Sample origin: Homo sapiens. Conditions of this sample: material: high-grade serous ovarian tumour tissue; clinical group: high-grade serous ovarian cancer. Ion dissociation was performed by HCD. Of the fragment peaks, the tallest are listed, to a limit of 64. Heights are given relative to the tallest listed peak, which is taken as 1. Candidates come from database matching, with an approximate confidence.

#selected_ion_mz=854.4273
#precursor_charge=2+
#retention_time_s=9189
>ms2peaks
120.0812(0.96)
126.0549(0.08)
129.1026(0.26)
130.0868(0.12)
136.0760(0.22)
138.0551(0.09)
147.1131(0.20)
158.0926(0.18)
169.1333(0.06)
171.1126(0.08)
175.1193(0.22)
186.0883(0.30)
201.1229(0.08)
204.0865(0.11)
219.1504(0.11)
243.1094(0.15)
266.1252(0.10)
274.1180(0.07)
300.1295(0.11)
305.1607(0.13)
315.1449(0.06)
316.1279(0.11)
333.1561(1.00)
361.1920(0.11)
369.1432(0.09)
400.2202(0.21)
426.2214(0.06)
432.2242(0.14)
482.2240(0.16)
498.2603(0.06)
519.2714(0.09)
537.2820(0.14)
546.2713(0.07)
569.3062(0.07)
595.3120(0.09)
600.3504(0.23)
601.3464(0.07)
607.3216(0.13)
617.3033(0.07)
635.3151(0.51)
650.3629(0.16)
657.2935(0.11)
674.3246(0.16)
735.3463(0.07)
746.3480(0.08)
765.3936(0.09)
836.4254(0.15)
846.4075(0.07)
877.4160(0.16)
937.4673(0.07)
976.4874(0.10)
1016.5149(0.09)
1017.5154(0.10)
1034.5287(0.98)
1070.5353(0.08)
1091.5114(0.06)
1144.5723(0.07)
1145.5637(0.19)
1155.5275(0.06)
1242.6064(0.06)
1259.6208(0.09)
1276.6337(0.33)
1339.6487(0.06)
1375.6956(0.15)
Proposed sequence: NAFVNQPTADLHPNGL
Match confidence: high, 99%
Modifications: none; Calculated mass: 1706.8376 Da; Error: +1.4 ppm; Matched intensity: 65%; Bond coverage: 11 of 15; Protein: Collagen alpha-1(XII) chain (COL12A1, Q99715); Position in protein: 2558-2573; Species: Homo sapiens
Ion assignments: 333.1561 b3, 1034.5287 y10, 120.0812 immonium F, 635.3151 int(PTADLH), 1276.6337 y12, 186.0883 b2, 400.2202 y4, 1145.5637 y11-NH3, 158.0926 a2, 674.3246 b6, 650.3629 y6, 1375.6956 y13, 836.4254 y8, 243.1094 int(NQ), 432.2242 b4, 537.2820 y5, 305.1607 a3, 657.2935 b6-NH3, 316.1279 b3-NH3, 1017.5154 y10-NH3, 1016.5149 y10-H2O, 765.3936 y7, 1259.6208 y12-NH3, 171.1126 y2-H2O, 1144.5723 y11-H2O, 937.4673 y9, 546.2713 b5, 315.1449 b3-H2O, 498.2603 int(PTADL)